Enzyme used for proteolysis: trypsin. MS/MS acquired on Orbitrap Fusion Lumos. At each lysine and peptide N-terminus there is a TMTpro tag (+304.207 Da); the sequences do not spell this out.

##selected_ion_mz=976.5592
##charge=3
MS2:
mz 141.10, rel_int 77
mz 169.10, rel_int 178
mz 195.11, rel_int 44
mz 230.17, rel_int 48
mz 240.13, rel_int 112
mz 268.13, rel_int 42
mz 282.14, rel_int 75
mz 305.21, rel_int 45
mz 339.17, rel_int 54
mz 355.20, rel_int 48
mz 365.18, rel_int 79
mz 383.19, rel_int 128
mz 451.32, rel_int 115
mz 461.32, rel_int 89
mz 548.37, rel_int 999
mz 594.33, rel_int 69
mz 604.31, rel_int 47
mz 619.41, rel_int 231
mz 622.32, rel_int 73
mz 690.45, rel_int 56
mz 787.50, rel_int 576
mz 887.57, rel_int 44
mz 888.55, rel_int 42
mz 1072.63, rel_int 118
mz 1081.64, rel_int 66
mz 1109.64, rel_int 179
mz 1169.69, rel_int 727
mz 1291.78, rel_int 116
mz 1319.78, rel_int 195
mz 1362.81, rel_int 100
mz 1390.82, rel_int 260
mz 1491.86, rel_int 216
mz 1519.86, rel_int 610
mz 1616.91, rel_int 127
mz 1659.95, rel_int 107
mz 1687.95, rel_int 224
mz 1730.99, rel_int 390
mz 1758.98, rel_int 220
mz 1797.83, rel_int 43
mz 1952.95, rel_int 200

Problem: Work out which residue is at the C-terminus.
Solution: Lysine [K].

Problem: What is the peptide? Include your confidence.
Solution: {"RPPAPAGASPLAEPAAPPSTPAAPK": "secure, 99%"}

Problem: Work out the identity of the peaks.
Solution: 451.32 y1, 548.37 y2, 619.41 y3, 690.45 y4, 787.50 y5, 888.55 y6, 1072.63 y8, 1169.69 y9, 461.32 b1, 1109.64 b9, 1319.78 b11, 1390.82 b12, 1519.86 b13, 1616.91 b14, 1687.95 b15, 1758.98 b16, 1081.64 a9, 1291.78 a11, 1362.81 a12, 1491.86 a13, 1659.95 a15, 1730.99 a16, 141.10 internal PA-CO, 169.10 internal PA, 195.11 internal PP, 240.13 internal APA, 282.14 internal PPS, 383.19 internal PPST, 305.21 whole tag

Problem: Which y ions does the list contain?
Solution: y1, y2, y3, y4, y5, y6, y8 and y9.